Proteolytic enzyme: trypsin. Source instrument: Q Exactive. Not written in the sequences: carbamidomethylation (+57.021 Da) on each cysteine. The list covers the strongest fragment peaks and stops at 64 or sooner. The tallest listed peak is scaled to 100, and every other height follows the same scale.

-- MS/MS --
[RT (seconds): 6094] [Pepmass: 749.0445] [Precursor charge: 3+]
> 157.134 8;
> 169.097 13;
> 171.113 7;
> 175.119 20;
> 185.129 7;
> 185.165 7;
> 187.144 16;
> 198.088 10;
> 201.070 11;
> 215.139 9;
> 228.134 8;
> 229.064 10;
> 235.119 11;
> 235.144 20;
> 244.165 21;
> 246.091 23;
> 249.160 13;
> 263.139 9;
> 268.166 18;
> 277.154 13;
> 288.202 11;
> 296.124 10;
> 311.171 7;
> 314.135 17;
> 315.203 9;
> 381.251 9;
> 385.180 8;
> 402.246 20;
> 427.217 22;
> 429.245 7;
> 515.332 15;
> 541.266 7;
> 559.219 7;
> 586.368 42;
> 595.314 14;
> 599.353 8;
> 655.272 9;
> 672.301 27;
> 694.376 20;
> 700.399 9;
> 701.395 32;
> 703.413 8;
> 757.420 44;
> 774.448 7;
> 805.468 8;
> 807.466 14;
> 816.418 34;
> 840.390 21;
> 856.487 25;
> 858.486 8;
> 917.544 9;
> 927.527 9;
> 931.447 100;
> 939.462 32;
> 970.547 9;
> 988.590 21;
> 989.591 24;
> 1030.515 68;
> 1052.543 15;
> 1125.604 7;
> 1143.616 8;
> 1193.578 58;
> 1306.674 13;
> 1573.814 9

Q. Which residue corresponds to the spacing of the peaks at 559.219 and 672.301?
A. The separation is 113.082, consistent with leucine or isoleucine (L/I) at residue mass 113.084.

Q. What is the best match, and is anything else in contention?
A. MNPSELPAVLYVDDDALNLR (prob. 99%)

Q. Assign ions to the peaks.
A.
AL-CO internal	157.134
PA internal	169.097
AV internal	171.113
y(1)	175.119
AL internal	185.129
LN internal	228.134
b(2)-NH3	229.064
YV-CO internal	235.144
b(2)	246.091
LY-CO internal	249.160
YV internal	263.139
PAV internal	268.166
LY internal	277.154
y(2)	288.202
PSE-H2O internal	296.124
PSE internal	314.135
LPAV internal	381.251
y(3)	402.246
PSEL internal	427.217
y(4)	515.332
b(5)	559.219
y(5)	586.368
b(6)-NH3	655.272
b(6)	672.301
y(6)	701.395
y(7)	816.418
b(8)	840.390
y(8)	931.447
b(9)	939.462
y(9)	1030.515
b(10)	1052.543
y(10)	1193.578
y(11)	1306.674
y(14)	1573.814
Probably co-isolated: TLPHLLELALGGTAVGTGLNAPK (3+, m/z 748.43): b(2) 215.139, y(2) 244.165, y(3) 315.203, y(4) 429.245, y(6) 599.353, y(7) 700.399, y(8) 757.420, y(9) 856.487, b(8) 917.544, y(10) 927.527